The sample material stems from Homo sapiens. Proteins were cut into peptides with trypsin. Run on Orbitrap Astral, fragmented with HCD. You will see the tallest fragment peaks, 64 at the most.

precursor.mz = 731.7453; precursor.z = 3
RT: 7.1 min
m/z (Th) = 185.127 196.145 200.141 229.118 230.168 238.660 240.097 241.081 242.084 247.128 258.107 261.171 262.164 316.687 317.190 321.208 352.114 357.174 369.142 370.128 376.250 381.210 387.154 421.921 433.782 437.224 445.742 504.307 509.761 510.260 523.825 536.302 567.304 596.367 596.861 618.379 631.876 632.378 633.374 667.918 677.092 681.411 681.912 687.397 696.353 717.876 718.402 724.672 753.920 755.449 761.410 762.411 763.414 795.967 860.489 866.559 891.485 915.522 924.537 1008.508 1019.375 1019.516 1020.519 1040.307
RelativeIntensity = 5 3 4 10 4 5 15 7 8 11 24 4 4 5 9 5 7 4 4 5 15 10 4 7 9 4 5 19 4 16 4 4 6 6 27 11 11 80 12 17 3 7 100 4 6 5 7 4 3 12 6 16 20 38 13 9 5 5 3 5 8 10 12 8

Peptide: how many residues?
Residue count: 14.

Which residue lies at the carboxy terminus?
D, aspartate.

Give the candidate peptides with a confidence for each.
[TMTpro]-K[TMTpro]EPTQAVVEEQVLD
Match probability: 99%
Lower-ranked matches: none

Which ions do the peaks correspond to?
229.118 -> y2-H2O, 240.097 -> int(EQ-H2O), 247.128 -> y2, 258.107 -> int(EQ), 357.174 -> int(EQV), 433.782 -> b2++, 523.825 -> b4-H2O++, 596.861 -> b5++, 632.378 -> b6++, 681.912 -> b7++, 795.967 -> b9++, 860.489 -> b10++, 866.559 -> b2